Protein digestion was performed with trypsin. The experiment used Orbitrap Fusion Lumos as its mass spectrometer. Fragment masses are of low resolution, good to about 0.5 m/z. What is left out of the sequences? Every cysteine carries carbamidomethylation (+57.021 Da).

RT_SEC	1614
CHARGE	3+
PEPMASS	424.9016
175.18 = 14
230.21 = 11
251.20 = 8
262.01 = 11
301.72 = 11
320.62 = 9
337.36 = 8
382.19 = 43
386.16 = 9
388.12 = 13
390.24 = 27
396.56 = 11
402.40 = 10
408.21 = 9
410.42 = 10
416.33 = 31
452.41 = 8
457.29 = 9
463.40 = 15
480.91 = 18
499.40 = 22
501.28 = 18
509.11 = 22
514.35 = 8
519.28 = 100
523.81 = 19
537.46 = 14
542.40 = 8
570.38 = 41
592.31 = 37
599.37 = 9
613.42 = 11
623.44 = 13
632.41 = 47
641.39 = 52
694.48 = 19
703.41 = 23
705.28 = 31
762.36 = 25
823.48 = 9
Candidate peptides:
1. KEGALAAIENTR, very strong
Modified residues: none | Chemical formula: C53H93N17O19 | Intensity explained: 46% | Bond coverage: 6 of 11 | Measured neutral mass: 1271.683 Da
Fragment matches:
y1	175.18
a2	230.21
b4	386.16
y3	390.24
b5 or b10++	499.40
y4-H2O	501.28
y4	519.28
b6	570.38
b7-H2O	623.44
y5	632.41
b7	641.39
y6	703.41